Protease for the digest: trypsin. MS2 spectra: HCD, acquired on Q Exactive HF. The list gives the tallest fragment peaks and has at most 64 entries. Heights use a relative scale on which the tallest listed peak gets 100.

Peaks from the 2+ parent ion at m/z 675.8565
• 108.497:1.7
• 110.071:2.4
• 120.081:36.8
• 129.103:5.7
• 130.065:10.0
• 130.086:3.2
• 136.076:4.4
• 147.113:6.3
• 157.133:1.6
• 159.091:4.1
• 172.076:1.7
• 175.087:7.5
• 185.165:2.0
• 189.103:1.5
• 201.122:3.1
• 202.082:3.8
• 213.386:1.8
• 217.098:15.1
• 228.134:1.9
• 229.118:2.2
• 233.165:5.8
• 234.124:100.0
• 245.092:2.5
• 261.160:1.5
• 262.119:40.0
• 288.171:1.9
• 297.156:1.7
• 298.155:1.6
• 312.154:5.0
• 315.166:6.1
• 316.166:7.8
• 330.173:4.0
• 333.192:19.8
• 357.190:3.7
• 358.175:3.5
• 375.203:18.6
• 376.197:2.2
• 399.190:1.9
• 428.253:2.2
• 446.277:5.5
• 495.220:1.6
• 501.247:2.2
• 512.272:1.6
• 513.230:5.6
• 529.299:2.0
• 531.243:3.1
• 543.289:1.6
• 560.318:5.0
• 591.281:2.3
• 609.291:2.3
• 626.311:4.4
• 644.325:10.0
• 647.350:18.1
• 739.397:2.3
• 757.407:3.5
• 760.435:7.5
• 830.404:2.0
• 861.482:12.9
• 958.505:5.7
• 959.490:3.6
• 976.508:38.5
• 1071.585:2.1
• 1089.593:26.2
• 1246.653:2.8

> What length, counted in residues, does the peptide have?
11 amino acid residues.

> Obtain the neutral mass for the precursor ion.
The neutral mass is 1349.698 Da, from (m/z − 1.00728) × 2.

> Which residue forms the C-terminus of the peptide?
Lysine (K).

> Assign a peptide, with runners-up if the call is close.
NFIDTISNIWK (confidence 99%)

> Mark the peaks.
* 147.113 = y1
* 333.192 = y2
* 446.277 = y3
* 560.318 = y4
* 647.350 = y5
* 760.435 = y6
* 861.482 = y7
* 976.508 = y8
* 1089.593 = y9
* 262.119 = b2
* 375.203 = b3
* 591.281 = b5
* 129.103 = y1-H2O
* 130.086 = y1-NH3
* 316.166 = y2-NH3
* 543.289 = y4-NH3
* 958.505 = y8-H2O
* 959.490 = y8-NH3
* 1071.585 = y9-H2O
* 245.092 = b2-NH3
* 357.190 = b3-H2O
* 358.175 = b3-NH3
* 234.124 = a2
* 201.122 = int(IS)
* 202.082 = int(SN)
* 228.134 = int(NI)
* 229.118 = int(ID)
* 233.165 = int(FI-CO)
* 261.160 = int(FI)
* 297.156 = int(ISN-H2O)
* 315.166 = int(ISN)
* 428.253 = int(ISNI)
* 501.247 = int(SNIW)
* 120.081 = Imm-F
* 159.091 = Imm-W

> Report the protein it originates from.
Protein translocase subunit SecY (secY, A0ABY0UQW6, Maribacter dokdonensis), residues 3 to 13.

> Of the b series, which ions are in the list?
b2, b3 and b5.

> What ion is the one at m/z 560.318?
The ion y4 gives the peak at m/z 560.318; it corresponds to the last 4 residues (NIWK), charge 1+.